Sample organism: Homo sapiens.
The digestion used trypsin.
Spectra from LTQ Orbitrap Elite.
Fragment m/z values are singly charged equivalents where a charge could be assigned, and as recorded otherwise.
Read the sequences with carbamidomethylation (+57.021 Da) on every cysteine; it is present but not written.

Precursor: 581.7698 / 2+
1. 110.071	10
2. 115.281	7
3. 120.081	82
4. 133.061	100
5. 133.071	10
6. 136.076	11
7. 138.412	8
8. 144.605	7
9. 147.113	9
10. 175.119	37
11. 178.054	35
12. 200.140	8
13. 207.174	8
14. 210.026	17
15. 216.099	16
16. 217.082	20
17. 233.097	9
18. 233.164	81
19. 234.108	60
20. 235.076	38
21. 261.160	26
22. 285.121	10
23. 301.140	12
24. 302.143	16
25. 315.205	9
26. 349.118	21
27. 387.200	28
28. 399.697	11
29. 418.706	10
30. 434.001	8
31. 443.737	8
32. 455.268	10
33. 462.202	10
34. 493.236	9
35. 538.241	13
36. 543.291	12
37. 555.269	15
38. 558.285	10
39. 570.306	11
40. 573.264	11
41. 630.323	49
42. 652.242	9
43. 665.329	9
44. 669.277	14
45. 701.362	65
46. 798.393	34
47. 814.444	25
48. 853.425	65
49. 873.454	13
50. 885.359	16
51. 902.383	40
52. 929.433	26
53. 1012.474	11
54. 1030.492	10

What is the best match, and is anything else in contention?
LFTAHNNMTN, firm

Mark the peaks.
y(1): 133.06
Imm-F: 120.08
a(2): 233.16
y(2): 234.11
y(8): 902.38
b(7): 798.39
b(8): 929.43
b(2): 261.16
y(2)-NH3: 217.08
y(8)-NH3: 885.36
y(2)-H2O: 216.10
parent-NH3++: 573.26
b(9)-H2O: 1012.47
b(7)++: 399.70
b(5): 570.31
b(9): 1030.49
Imm-H: 110.07
MT internal: 233.10

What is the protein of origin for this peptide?
ATP-dependent RNA helicase A (DHX9, Q08211), residues 738 to 747.

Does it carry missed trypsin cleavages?
None were missed.

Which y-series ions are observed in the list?
y1, y2 and y8.

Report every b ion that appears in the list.
b2, b5, b7, b8 and b9.